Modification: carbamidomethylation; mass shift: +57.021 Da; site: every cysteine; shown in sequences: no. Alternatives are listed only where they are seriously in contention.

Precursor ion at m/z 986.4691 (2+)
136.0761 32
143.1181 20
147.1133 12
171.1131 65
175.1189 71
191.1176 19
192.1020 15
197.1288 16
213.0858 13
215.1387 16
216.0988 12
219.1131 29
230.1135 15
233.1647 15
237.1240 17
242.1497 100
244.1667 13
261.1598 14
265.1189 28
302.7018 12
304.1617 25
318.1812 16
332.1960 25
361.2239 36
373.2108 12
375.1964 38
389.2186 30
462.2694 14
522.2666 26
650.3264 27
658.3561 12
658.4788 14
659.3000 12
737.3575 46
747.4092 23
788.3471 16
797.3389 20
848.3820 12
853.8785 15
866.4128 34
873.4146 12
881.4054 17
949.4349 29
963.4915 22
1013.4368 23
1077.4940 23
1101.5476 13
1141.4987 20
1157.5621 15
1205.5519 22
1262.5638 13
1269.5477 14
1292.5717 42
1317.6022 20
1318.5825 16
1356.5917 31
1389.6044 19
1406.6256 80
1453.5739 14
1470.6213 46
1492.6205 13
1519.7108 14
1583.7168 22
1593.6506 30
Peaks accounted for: 143.1181 [a2], 171.1131 [b2], 175.1189 [y1], 191.1176 [AF-CO internal], 216.0988 [SQ internal], 219.1131 [AF internal], 233.1647 [FL-CO internal], 242.1497 [b3], 261.1598 [FL internal], 304.1617 [y2], 318.1812 [VAF internal], 332.1960 [AFL internal], 361.2239 [a4], 375.1964 [y3], 389.2186 [b4], 522.2666 [y4], 650.3264 [y6], 737.3575 [y7], 848.3820 [y8-H2O], 949.4349 [y9-CH4SO], 1013.4368 [y9], 1077.4940 [y10-CH4SO], 1141.4987 [y10], 1205.5519 [y11-CH4SO], 1269.5477 [y11], 1356.5917 [y12], 1406.6256 [y13-CH4SO], 1470.6213 [y13], 1519.7108 [y14-CH4SO], 1583.7168 [y14]
Assignment: AVAFLNSQQM[Oxidation]ESGAFAER
Posterior probability: 0.99
PTMs: oxidation on M10; Elemental formula: C84H130N24O29S; Precursor error: +4.1 ppm; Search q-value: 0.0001; Source protein: TEP1-F (tep-1, Q7YTU0); Position in protein: 1084-1101

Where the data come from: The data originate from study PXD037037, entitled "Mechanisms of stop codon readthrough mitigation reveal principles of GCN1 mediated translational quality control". The study's record names Caenorhabditis elegans and Homo sapiens. Digestion protease: trypsin. The mass spectrometer used was Q Exactive HF, with HCD as the fragmentation method.